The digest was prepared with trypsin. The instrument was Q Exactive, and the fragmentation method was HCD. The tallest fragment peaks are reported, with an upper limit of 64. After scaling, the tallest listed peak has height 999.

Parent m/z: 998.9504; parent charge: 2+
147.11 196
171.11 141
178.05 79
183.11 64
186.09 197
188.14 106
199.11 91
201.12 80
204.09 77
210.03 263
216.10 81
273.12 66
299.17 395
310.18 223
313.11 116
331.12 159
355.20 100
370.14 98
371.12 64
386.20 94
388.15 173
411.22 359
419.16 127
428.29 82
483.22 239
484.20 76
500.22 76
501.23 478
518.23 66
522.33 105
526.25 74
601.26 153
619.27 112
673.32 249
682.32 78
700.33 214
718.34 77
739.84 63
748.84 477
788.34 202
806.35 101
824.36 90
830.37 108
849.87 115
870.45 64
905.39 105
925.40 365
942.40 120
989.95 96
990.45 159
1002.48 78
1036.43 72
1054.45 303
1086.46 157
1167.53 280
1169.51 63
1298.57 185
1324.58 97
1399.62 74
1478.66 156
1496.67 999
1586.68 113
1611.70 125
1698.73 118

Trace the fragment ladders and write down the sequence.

The neutral mass is 1995.886 Da for the 2+ precursor at m/z 998.9504.

From a start of water plus a proton (19.018), the y ions read from the C-terminal end:
y1 147.11: +128.09 = K
y2 310.18: +163.07 = Y
y3 411.22: +101.04 = T
y4 526.25: +115.03 = D
y5 673.32: +147.07 = F
y6 788.34: +115.02 = D
y7 925.40: +137.06 = H
y8 1054.45: +129.05 = E
y9 1167.53: +113.08 = L/I
y10 1298.57: +131.04 = M
y11 1399.62: +101.05 = T
y12 1496.67: +97.05 = P
y13 1611.70: +115.03 = D
y14 1698.73: +87.03 = S
From the last y ion to the intact peptide (MH+): 298.16 = a gap that this step does not resolve

b series, reading in from the N-terminus, initial value a proton (1.007):
b2 171.11: +170.10 = a gap (could be A + V, or G + L/I, in either order)
b3 299.17: +128.06 = Q
b4 386.20: +87.03 = S
b5 501.23: +115.03 = D
b? 830.37: +329.14 = a gap that this step does not resolve
b? 1324.58: +494.21 = a gap that this step does not resolve
b? 1586.68: +262.10 = a gap (could be D + F, or M + M, in either order)
Step from the final b ion to the whole peptide (MH+ - H2O): 392.20 = a gap that this step does not resolve

That gives <gap 170.10>QSDPTMLEHDFDTYK; these steps do not settle the rest. Read L as L or I.

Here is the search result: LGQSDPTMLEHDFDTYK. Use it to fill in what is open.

LG accounts for the 170.10 gap (calc. 170.106).
Whole peptide: calculated 1995.888 Da, measured 1995.886.

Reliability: 99%
Explained peaks:
- 147.11: y1
- 310.18: y2
- 411.22: y3
- 526.25: y4
- 673.32: y5
- 788.34: y6
- 925.40: y7
- 1054.45: y8
- 1167.53: y9
- 1298.57: y10
- 1399.62: y11
- 1496.67: y12
- 748.84: y12 2+
- 1611.70: y13
- 806.35: y13 2+
- 1698.73: y14
- 849.87: y14 2+
- 942.40: y16 2+
- 171.11: b2
- 299.17: b3
- 386.20: b4
- 501.23: b5
- 830.37: b8
- 1324.58: b12
- 1586.68: b14
- 1036.43: y8-H2O
- 1478.66: y12-H2O
- 739.84: y12-H2O 2+
- 905.39: y15-NH3 2+
- 483.22: b5-H2O
- 484.20: b5-NH3
- 989.95: prec-H2O 2+
- 990.45: prec-NH3 2+
- 186.09: internal GQ
- 199.11: internal PT
- 216.10: internal QS
- 273.12: internal GQS
- 313.11: internal QSD-H2O
- 331.12: internal QSD
- 388.15: internal GQSD